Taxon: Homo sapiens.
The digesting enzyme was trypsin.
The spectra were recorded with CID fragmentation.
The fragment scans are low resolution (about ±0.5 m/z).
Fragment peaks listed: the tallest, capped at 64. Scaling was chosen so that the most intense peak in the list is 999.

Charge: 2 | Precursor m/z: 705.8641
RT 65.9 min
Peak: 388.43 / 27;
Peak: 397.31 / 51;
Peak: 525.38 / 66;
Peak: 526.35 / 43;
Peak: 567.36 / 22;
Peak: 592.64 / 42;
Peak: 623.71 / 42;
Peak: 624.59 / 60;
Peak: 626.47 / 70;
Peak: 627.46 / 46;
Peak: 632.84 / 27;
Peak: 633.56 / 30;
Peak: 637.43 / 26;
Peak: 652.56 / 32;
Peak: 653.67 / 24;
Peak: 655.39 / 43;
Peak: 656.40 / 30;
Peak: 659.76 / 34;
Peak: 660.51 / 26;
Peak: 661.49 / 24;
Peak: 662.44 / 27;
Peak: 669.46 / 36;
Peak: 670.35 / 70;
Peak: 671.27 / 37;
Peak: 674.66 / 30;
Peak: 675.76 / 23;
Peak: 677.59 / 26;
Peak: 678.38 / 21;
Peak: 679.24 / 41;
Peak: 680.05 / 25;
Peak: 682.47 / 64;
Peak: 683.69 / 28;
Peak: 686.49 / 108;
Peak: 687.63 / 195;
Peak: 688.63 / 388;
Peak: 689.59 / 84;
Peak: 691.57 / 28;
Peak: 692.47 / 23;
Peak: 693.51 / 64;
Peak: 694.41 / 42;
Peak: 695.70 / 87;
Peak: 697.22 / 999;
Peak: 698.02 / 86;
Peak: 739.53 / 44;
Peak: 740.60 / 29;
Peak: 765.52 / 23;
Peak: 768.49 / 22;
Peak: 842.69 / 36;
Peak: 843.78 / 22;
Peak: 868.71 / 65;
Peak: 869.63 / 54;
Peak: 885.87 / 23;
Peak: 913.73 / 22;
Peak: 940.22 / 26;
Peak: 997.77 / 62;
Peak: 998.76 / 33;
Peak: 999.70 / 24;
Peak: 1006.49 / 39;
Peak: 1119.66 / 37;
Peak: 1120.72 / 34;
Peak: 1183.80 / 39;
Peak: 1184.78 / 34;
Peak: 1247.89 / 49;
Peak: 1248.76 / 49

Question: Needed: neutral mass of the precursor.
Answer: In daltons, 1409.714, from (m/z − 1.00728) × 2.

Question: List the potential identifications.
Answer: QVE[Carbamidomethyl]EELTHLQK (prob. 0.85) / QVEE[Carbamidomethyl]ELTHLQK (prob. 0.05)

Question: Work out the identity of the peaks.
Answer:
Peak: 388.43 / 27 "y3";
Peak: 397.31 / 51 "b3-NH3";
Peak: 525.38 / 66 "n/a";
Peak: 526.35 / 43 "n/a";
Peak: 567.36 / 22 "n/a";
Peak: 592.64 / 42 "n/a";
Peak: 623.71 / 42 "n/a";
Peak: 624.59 / 60 "n/a";
Peak: 626.47 / 70 "y5";
Peak: 627.46 / 46 "n/a";
Peak: 632.84 / 27 "n/a";
Peak: 633.56 / 30 "n/a";
Peak: 637.43 / 26 "n/a";
Peak: 652.56 / 32 "n/a";
Peak: 653.67 / 24 "n/a";
Peak: 655.39 / 43 "b5-NH3";
Peak: 656.40 / 30 "n/a";
Peak: 659.76 / 34 "n/a";
Peak: 660.51 / 26 "n/a";
Peak: 661.49 / 24 "n/a";
Peak: 662.44 / 27 "n/a";
Peak: 669.46 / 36 "n/a";
Peak: 670.35 / 70 "n/a";
Peak: 671.27 / 37 "n/a";
Peak: 674.66 / 30 "n/a";
Peak: 675.76 / 23 "n/a";
Peak: 677.59 / 26 "n/a";
Peak: 678.38 / 21 "n/a";
Peak: 679.24 / 41 "n/a";
Peak: 680.05 / 25 "n/a";
Peak: 682.47 / 64 "n/a";
Peak: 683.69 / 28 "n/a";
Peak: 686.49 / 108 "n/a";
Peak: 687.63 / 195 "n/a";
Peak: 688.63 / 388 "n/a";
Peak: 689.59 / 84 "n/a";
Peak: 691.57 / 28 "n/a";
Peak: 692.47 / 23 "n/a";
Peak: 693.51 / 64 "n/a";
Peak: 694.41 / 42 "n/a";
Peak: 695.70 / 87 "n/a";
Peak: 697.22 / 999 "p-H2O++";
Peak: 698.02 / 86 "n/a";
Peak: 739.53 / 44 "y6";
Peak: 740.60 / 29 "n/a";
Peak: 765.52 / 23 "n/a";
Peak: 768.49 / 22 "b6-NH3";
Peak: 842.69 / 36 "n/a";
Peak: 843.78 / 22 "n/a";
Peak: 868.71 / 65 "n/a";
Peak: 869.63 / 54 "n/a";
Peak: 885.87 / 23 "n/a";
Peak: 913.73 / 22 "n/a";
Peak: 940.22 / 26 "n/a";
Peak: 997.77 / 62 "n/a";
Peak: 998.76 / 33 "n/a";
Peak: 999.70 / 24 "n/a";
Peak: 1006.49 / 39 "b8-NH3";
Peak: 1119.66 / 37 "b9-NH3";
Peak: 1120.72 / 34 "n/a";
Peak: 1183.80 / 39 "n/a";
Peak: 1184.78 / 34 "n/a";
Peak: 1247.89 / 49 "n/a";
Peak: 1248.76 / 49 "n/a"

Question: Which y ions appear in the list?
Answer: y3, y5 and y6.

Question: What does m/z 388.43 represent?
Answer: m/z 388.43 is y3: the last 3 residues (LQK), charge 1+.

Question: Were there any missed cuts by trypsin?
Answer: The peptide contains none.